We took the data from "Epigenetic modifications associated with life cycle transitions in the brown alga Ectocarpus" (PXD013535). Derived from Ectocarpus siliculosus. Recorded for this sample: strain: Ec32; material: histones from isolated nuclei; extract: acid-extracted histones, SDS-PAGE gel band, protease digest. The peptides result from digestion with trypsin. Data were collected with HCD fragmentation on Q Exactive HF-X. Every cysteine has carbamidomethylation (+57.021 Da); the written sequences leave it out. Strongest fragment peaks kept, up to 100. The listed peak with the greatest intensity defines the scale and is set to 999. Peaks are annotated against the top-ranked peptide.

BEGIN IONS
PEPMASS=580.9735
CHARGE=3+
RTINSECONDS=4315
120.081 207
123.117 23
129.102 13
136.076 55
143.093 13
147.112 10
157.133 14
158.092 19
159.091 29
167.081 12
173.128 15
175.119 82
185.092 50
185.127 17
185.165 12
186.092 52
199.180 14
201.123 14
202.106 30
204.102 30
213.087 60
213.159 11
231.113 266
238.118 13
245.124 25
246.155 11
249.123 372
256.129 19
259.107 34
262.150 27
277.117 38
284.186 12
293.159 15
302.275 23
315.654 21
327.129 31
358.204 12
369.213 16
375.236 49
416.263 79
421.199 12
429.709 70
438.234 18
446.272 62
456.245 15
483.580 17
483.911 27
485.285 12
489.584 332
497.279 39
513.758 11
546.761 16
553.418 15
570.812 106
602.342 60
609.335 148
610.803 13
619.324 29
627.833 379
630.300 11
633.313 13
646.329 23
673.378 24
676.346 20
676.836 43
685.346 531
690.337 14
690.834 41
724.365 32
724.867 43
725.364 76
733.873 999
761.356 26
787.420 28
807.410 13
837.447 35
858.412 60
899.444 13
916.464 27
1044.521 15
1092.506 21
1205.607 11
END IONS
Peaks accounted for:
y1 175.119
y2 246.155
y4 416.263
y5 602.342
y6 673.378
y7 787.420
y8 916.464
y9 1044.521
y1-NH3 158.092
y5-NH3++ 293.159
y8-NH3 899.444
y9-H2O++ 513.758
imm. W 159.091
Possible peptides:
#1 GAPSALSIQENAWGLAR, 90%
PTMs: none | Chemical formula: C76H121N23O24 | Calculated mass: 1739.8955 Da | Mass error: +1.8 ppm | Bond coverage: 8 of 16 | From protein: Fructose-bisphosphate aldolase (FBA1, D7FNZ9) | Measured neutral mass: 1739.899 Da | Peptide ends: one end was not made by the enzyme